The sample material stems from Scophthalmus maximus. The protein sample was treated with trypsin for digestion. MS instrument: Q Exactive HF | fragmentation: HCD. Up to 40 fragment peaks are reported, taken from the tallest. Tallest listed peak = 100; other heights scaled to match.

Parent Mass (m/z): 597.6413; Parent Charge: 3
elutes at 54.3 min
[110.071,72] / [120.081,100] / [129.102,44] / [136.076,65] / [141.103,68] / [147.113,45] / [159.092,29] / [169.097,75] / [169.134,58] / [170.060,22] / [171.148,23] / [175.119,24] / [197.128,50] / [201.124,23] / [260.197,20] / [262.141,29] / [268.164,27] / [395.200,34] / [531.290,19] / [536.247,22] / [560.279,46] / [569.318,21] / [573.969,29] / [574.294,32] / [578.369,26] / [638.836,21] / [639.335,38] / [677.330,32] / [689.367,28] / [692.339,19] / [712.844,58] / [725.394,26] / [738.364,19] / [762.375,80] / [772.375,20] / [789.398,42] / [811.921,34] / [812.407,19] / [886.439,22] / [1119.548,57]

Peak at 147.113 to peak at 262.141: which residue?
It works out to 115.028, which fits aspartate (D) (residue mass 115.027).

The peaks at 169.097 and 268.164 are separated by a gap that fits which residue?
The gap comes to 99.067. The residue that fits is valine (V), residue mass 99.068.

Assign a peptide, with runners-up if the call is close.
APVVASFPHFYLAEDK
Chance of being right: 99%

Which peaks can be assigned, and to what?
m/z 147.113: y1 +K
m/z 262.141: y2 +D
m/z 738.364: y6
m/z 1119.548: y9 +PHF
m/z 560.279: y9(2+)
m/z 677.330: y11(2+) +SF
m/z 712.844: y12(2+) +A
m/z 762.375: y13(2+) +V
m/z 811.921: y14(2+) +V
m/z 169.097: b2 +AP
m/z 268.164: b3 +V
m/z 129.102: y1-H2O
m/z 141.103: a2
m/z 169.134: internal-PV-CO
m/z 197.128: internal-PV
m/z 110.071: Imm-H
m/z 120.081: Imm-F
m/z 136.076: Imm-Y

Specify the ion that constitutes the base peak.
Ion: Imm-F. m/z: 120.081. Corresponds to the immonium ion of phenylalanine.

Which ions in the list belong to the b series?
b2 and b3.

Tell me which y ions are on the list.
y1, y2, y6, y9, y11, y12, y13 and y14.

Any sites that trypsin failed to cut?
No missed cleavages.